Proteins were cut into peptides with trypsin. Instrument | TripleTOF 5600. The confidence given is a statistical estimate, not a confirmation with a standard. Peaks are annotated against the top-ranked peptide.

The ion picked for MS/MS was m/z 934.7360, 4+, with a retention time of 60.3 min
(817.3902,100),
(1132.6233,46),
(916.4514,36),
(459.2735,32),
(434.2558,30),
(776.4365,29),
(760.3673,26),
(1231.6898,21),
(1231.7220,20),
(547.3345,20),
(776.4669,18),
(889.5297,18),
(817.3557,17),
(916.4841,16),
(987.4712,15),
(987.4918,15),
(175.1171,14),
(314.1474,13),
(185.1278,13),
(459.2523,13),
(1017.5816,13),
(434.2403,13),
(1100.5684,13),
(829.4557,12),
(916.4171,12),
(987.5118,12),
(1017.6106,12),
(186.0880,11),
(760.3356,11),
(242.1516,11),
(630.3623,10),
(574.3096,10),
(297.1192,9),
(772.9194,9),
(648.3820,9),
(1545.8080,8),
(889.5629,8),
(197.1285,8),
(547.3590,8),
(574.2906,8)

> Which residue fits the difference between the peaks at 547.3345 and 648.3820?
The difference is 101.0475, which corresponds to threonine (T), residue mass 101.0477.

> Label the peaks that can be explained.
175.1171 [y1], 459.2735 [y4], 574.2906 [y5], 760.3673 [y7], 817.3902 [y8], 916.4514 [y9], 987.4918 [y10], 1100.5684 [y11], 434.2558 [b1], 547.3345 [b2], 648.3820 [b3], 776.4365 [b4], 889.5297 [b5], 1017.5816 [b6], 1132.6233 [b7], 1231.6898 [b8], 185.1278 [int LA], 186.0880 [int GQ], 242.1516 [int QL], 314.1474 [int GQQ]

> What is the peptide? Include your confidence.
1. (+304.21)-ELTQLQDVGQQLALAFSSDGTELAVGGEDGNLR, 0.99